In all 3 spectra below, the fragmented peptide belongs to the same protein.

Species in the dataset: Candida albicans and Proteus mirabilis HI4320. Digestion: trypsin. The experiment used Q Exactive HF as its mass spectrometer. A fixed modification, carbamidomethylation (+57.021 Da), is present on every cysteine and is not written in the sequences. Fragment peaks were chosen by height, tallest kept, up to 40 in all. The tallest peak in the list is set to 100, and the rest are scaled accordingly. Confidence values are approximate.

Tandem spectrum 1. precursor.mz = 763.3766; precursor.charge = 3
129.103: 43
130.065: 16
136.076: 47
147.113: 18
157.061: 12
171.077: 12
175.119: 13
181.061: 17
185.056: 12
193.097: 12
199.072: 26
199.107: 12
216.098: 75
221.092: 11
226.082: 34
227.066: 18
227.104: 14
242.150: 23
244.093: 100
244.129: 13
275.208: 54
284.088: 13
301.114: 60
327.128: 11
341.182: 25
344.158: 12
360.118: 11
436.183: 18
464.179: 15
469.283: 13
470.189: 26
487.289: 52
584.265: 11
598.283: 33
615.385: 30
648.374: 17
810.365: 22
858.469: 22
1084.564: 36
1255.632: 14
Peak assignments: y(1) +K 147.113 | y(2) +K 275.208 | y(4) +PN[+0.9840] 487.289 | y(5) +K 615.385 | y(8) +GAD 858.469 | y(10) +PE 1084.564 | y(12) +GN 1255.632 | b(2) +NE 244.093 | b(3) +G 301.114 | b(4) +Y 464.179 | y(1)-H2O 129.103 | b(2)-H2O 226.082 | b(2)-NH3 227.066 | b(3)-NH3 284.088 | a(2) 216.098 | a(4) 436.183 | internal GY-CO 193.097 | internal PE-CO 199.107 | internal GY 221.092 | internal PE 227.104 | internal LQ 242.150 | internal DK 244.129 | internal DKP 341.182 | internal QSQ 344.158 | internal PEGAD 470.189 | internal PEGADK 598.283 | imm Y 136.076
Plausible peptides:
1. NEGYLQSQLGNPEGADKPN[+0.9840]KK - 99%

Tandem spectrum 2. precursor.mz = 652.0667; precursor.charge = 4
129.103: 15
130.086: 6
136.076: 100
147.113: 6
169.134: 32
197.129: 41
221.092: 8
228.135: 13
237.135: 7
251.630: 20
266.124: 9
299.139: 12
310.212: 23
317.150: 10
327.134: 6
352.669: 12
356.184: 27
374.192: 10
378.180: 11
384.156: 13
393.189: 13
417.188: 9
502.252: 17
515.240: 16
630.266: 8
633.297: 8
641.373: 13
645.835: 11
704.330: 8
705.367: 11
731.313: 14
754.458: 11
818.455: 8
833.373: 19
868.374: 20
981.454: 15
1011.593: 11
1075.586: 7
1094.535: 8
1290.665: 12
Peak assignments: y(1) +K 147.113 | y(3) +CA 378.180 | y(4) +H 515.240 | y(5) +D 630.266 | y(6) +T 731.313 | y(7) +H 868.374 | y(8) +L 981.454 | y(9) +I 1094.535 | y(11) +PV 1290.665 | y(11)++ 645.835 | b(2) +HV 237.135 | b(3) +H 374.192 | b(4) +Q 502.252 | b(4)++ 251.630 | b(5) +M 633.297 | b(5)++ 317.150 | b(6) +A 704.330 | b(6)++ 352.669 | b(7) +E 833.373 | b(7)++ 417.188 | y(1)-H2O 129.103 | y(1)-NH3 130.086 | b(3)-H2O 356.184 | internal VP-CO 169.134 | internal VP 197.129 | internal YG 221.092 | internal HQ 266.124 | internal YY-CO 299.139 | internal PVI 310.212 | internal YY 327.134 | internal YYG 384.156 | imm Y 136.076
Plausible peptides:
1. HVHQMAEYYGVPVILHTDHCAK - 99%

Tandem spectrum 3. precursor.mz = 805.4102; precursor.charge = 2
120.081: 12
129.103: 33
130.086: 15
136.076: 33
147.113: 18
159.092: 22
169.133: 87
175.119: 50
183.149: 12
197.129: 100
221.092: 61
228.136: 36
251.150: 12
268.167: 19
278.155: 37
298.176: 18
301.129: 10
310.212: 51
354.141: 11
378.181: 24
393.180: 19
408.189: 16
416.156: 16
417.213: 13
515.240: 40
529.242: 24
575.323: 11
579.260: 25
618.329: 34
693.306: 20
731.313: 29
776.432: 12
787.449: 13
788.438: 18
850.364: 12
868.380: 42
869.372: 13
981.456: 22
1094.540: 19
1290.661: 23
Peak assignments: y(1) +K 147.113 | y(3) +CA 378.181 | y(4) +H 515.240 | y(6) +TD 731.313 | y(7) +H 868.380 | y(8) +L 981.456 | y(9) +I 1094.540 | y(11) +PV 1290.661 | b(2) +YG 221.092 | b(4) +VP 417.213 | y(1)-H2O 129.103 | y(1)-NH3 130.086 | y(7)-H2O 850.364 | internal PVI 310.212 | internal HTD 354.141 | imm Y 136.076
Plausible peptides:
1. YGVPVILHTDHCAK - 99%

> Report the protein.
Fructose-bisphosphate aldolase (fbaA, B4EUH9, Proteus mirabilis).

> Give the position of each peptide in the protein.
HVHQMAEYYGVPVILHTDHCAK (93-114), YGVPVILHTDHCAK (101-114), NEGYLQSQLGNPEGADKPNKK (307-327).

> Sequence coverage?
Residues covered: 43; residues in the protein: 359; coverage: 12%.